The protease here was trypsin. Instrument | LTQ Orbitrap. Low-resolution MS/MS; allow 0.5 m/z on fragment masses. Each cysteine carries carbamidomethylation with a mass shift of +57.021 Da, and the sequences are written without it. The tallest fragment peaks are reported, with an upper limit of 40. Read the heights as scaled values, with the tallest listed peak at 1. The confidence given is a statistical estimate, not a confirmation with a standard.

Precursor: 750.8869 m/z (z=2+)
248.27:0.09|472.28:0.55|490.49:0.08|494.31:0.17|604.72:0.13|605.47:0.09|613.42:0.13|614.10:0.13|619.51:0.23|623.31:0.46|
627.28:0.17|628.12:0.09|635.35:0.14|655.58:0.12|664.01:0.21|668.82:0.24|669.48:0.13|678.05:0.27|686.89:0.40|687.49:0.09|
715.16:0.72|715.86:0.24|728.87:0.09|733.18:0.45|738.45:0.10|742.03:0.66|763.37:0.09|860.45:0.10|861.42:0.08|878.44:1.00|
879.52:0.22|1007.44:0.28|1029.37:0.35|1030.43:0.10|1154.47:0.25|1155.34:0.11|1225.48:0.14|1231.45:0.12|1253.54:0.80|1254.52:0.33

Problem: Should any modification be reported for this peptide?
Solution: The answer is no.

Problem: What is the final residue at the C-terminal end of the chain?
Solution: The residue is lysine (K).

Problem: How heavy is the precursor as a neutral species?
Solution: 1499.759 Da, which is the difference m/z − 1.00728 multiplied by 2.

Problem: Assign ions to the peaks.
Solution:
878.44  b7
1253.54  b10
742.03  prec-H2O++
472.28  b4
623.31  y5
1029.37  y8
1254.52  b10 isotope
1007.44  b8
678.05  b11++
1154.47  b9
879.52  b7 isotope
627.28  b10++
494.31  y4
635.35  b5
1231.45  y10
1155.34  b9 isotope
860.45  b7-H2O
738.45  y6
1030.43  y8 isotope
248.27  y2
763.37  b6

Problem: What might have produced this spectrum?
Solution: LRSDYKDEFVTK
Certainty: very strong, 99%